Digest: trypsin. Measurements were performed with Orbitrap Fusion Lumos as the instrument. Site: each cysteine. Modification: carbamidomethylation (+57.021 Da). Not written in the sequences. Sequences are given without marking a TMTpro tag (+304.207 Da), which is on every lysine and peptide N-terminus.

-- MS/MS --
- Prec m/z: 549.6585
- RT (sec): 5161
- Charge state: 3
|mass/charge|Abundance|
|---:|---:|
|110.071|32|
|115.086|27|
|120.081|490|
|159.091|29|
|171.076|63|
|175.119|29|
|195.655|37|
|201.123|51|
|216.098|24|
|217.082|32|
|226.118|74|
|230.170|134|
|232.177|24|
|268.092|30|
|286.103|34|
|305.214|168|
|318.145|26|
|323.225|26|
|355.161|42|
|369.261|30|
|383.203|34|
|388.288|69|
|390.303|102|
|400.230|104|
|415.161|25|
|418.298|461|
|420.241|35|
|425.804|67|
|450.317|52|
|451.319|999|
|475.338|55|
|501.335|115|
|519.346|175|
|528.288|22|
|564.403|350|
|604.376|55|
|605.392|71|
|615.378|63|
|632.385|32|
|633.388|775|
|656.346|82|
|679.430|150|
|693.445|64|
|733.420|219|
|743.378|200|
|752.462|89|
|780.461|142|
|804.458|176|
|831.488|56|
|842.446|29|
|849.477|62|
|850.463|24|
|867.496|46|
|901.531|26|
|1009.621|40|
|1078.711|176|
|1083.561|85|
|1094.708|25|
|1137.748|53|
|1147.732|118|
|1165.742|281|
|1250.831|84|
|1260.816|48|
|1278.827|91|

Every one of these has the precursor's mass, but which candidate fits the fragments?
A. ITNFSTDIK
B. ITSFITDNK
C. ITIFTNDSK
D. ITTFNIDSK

A

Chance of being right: 99%
What each peak is:
m/z 451.319: y1
m/z 633.388: b3
m/z 120.081: immonium F
m/z 418.298: b1
m/z 564.403: y2
m/z 519.346: b2
m/z 305.214: intact tag
m/z 679.430: y3
m/z 780.461: b4
m/z 501.335: b2-H2O
m/z 390.303: a1
m/z 752.462: a4
m/z 1083.561: b7
m/z 605.392: a3
m/z 615.378: b3-H2O
m/z 849.477: b5-H2O
m/z 867.496: b5
m/z 217.082: int. TD
m/z 216.098: int. TN
m/z 850.463: b5-NH3